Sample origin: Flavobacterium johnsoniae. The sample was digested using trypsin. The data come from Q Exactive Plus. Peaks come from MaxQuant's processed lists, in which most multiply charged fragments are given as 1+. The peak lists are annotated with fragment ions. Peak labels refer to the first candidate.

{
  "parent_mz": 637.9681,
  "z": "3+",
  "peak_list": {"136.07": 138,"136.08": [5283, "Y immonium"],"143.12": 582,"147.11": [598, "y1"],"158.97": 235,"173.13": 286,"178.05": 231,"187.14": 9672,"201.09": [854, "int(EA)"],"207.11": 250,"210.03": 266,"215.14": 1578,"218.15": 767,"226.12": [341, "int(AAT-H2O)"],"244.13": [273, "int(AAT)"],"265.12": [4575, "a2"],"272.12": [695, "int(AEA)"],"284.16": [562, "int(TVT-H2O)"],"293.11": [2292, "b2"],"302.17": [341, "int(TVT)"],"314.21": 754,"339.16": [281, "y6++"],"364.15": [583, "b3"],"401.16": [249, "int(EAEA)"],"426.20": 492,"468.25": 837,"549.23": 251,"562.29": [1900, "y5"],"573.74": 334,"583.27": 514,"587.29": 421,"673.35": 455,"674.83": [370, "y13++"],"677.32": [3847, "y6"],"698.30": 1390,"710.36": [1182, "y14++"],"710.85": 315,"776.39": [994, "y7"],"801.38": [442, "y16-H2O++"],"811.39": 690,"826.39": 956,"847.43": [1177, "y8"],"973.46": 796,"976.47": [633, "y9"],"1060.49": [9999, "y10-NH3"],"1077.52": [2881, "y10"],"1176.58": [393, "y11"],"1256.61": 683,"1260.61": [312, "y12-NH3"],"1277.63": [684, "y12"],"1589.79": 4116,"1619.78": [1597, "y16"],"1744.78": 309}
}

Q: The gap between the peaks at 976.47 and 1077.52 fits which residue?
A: Observed difference: 101.05. Matching residue: threonine (T). Residue mass: 101.05.

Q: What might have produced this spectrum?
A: YEAEAATVTEAVN[+0.9840]GDRSK (confident, 99%)

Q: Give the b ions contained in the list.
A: b2 and b3.

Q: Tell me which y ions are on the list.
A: y1, y5, y6, y7, y8, y9, y10, y11, y12, y13, y14 and y16.